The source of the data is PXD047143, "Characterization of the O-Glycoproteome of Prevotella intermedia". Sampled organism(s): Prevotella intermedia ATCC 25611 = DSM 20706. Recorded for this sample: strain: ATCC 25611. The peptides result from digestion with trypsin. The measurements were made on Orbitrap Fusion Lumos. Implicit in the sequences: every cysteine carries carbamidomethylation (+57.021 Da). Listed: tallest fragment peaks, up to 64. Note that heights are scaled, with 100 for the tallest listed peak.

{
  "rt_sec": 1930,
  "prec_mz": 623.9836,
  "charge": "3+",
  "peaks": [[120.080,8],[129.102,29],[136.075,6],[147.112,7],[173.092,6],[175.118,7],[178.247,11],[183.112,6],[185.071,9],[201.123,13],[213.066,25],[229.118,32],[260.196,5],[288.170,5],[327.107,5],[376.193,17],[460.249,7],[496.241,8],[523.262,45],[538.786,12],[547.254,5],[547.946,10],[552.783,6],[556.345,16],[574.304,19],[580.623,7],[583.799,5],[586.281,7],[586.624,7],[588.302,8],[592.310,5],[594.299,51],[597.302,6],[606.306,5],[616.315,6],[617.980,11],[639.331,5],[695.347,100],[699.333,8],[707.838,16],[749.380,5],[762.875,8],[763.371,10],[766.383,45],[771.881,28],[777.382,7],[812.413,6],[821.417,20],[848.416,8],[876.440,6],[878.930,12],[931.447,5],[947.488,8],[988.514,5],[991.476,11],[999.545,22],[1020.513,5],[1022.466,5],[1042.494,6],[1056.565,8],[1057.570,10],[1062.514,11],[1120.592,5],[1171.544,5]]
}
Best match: LDVKDKEM(diox)LATAFSNR [90%]
Mods: dioxidation on M8; Molecular formula: C79H132N22O28S; Measured neutral mass: 1868.929 Da
Peak labels: {"120.080": "immonium F", "173.092": "internal-AT", "175.118": "y1+", "201.123": "a2+", "229.118": "b2+", "376.193": "y3+", "496.241": "b8++", "523.262": "y4+", "547.946": "y14+++", "552.783": "b9++", "588.302": "b10++", "594.299": "y5+", "617.980": "p-H2O+++", "695.347": "y6+", "707.838": "y12++", "762.875": "y13-H2O++", "763.371": "y13-NH3++", "766.383": "y7+", "771.881": "y13++", "812.413": "y14-H2O++", "821.417": "y14++", "848.416": "b15++", "878.930": "y15++", "991.476": "b8+", "1042.494": "y9+", "1171.544": "y10+"}